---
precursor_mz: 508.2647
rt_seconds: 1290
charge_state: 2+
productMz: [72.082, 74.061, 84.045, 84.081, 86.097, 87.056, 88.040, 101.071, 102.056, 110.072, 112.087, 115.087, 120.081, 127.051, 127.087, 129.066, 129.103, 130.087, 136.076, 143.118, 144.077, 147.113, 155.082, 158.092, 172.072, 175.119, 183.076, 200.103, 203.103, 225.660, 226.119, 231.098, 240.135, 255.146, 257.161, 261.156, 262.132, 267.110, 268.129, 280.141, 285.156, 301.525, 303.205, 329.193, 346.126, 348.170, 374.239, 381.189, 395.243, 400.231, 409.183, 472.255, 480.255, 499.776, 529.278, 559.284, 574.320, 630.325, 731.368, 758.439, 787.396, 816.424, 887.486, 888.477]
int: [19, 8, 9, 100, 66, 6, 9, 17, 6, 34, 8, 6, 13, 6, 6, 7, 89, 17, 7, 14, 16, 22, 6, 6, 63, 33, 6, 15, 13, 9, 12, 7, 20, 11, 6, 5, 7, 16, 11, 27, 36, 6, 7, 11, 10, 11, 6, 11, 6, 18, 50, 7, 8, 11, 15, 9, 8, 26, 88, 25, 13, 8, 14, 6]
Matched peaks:
y1	175.119
y3	329.193
y4	400.231
y5	529.278
y6	630.325
y7	731.368
b2	172.072
b3	285.156
y1-17	158.092
y2-17	255.146
b3-17	268.129
a1	87.056
a2	144.077
a3	257.161
int(AGP)	226.119
immonium T	74.061
immonium E-18	84.045
immonium L/I	86.097
immonium E	102.056
immonium R-17	112.087
Match: NGITTEAGPR (99%)
Formula: C41H70N14O16
Calculated mass: 1014.5094 Da
Precursor error: +5.3 ppm
Explained intensity: 39%
Cleavages seen: 7 of 9
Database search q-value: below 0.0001
Neutral mass: 1014.515 Da
Stretches of unproven order: N1-G2, G8-P9
Probable second peptide in the scan: KEALEAAGVK/2 at m/z 508.29, with y1 147.113, y3 303.205, y4 374.239, y6 574.320, y8 758.439, y9 887.486

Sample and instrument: Organism(s): Streptomyces peucetius subsp. caesius. Cleavage enzyme: trypsin. The mass spectrometer used was Q Exactive HF, with HCD as the fragmentation method.